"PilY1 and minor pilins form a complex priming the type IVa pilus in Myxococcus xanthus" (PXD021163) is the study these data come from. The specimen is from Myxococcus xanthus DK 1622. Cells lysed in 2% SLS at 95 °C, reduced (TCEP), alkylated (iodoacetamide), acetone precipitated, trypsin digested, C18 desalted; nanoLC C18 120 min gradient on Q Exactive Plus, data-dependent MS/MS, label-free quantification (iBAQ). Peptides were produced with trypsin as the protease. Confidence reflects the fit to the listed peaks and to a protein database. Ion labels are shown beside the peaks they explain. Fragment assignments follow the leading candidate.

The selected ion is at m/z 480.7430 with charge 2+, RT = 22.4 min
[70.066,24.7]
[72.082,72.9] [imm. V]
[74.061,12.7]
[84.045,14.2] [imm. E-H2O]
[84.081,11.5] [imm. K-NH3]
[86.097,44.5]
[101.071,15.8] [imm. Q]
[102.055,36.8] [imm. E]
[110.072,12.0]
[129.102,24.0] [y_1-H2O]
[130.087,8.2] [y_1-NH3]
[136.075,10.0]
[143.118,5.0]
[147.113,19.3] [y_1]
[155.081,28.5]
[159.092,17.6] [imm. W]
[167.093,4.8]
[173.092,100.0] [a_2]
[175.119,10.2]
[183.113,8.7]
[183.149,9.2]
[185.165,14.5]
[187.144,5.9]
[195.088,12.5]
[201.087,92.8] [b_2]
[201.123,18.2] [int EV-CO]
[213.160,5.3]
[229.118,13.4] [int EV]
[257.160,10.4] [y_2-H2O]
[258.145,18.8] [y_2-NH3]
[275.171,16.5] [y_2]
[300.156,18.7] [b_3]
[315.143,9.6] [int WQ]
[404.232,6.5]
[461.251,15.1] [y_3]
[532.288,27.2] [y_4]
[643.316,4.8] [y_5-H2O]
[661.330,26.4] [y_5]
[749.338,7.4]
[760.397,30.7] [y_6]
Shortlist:
1) AEVEAWQK [secure, 99%]
Mods: none
Formula: C43H65N11O14
Calculated monoisotopic mass: 959.4712 Da
Share of listed intensity explained: 74%
Organism: Myxococcus xanthus
Measured neutral mass: 959.471 Da
Order not fixed by the main ion series: A1-E2